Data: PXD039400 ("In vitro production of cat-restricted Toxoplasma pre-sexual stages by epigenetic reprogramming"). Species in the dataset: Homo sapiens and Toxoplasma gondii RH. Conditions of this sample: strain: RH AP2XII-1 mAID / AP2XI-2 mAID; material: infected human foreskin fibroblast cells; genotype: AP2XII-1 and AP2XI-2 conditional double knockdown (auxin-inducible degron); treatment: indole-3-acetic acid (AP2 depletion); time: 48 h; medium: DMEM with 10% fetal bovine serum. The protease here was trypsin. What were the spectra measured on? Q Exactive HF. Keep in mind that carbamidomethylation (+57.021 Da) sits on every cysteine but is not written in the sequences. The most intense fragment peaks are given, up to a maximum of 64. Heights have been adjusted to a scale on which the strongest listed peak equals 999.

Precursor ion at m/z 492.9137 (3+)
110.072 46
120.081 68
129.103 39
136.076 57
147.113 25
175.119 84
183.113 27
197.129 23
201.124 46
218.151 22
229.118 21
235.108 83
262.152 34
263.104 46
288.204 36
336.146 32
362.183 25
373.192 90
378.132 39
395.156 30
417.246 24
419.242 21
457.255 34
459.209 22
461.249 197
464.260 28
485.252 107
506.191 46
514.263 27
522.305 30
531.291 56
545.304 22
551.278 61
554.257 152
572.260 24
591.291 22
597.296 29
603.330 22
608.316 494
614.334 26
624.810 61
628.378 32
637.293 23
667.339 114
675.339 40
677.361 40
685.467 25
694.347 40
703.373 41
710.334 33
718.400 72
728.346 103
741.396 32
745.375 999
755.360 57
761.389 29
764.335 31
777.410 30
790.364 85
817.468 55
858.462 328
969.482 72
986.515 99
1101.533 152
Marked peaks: 175.119 y1, 461.249 y4, 608.316 y5, 745.375 y6, 373.192 y6++, 858.462 y7, 986.515 y8, 1101.533 y9, 551.278 y9++, 624.810 y10++, 229.118 b2, 591.291 y5-NH3, 728.346 y6-NH3, 969.482 y8-NH3, 485.252 y8-NH3++, 201.124 a2, 235.108 internal DF-CO, 263.104 internal DF, 378.132 internal DFD, 506.191 internal DFDQ, 110.072 immonium H, 120.081 immonium F
Proposed peptide: IDFDQIHFGQTR (99%)
Calculated monoisotopic mass: 1475.7157 Da
Precursor mass error: +2.4 ppm
Bonds covered: 8 of 11
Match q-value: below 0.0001
Measured neutral mass: 1475.719 Da
Order not fixed by the main ion series: I1-D2, G9-T11